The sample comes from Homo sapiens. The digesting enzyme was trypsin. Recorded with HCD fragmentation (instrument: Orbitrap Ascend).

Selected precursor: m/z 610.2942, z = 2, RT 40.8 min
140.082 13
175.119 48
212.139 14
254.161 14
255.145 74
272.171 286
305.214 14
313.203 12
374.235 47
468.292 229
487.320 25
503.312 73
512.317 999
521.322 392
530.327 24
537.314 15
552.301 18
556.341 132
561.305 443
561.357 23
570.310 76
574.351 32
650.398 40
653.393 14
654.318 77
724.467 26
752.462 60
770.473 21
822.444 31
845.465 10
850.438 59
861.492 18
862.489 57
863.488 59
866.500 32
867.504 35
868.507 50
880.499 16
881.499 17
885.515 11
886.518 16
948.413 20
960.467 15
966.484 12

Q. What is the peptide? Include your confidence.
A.
- [TMTpro]-S[Phospho]LS[Phospho]PVPR: 99%

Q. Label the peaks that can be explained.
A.
parent-H3PO4²⁺ 561.305
y2 272.171
y4 468.292
b3-H3PO4 654.318
y2-NH3 255.145
b5-H3PO4 850.438
y1 175.119
y6-H3PO4 650.398
b2-H3PO4 487.320
b5 948.413
y5-H3PO4 537.314
y2-H2O 254.161
tag ion 305.214

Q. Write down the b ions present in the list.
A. b5.

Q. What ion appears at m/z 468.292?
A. m/z 468.292, ion y4, the last 4 residues (PVPR), charge 1+.

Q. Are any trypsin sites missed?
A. Zero.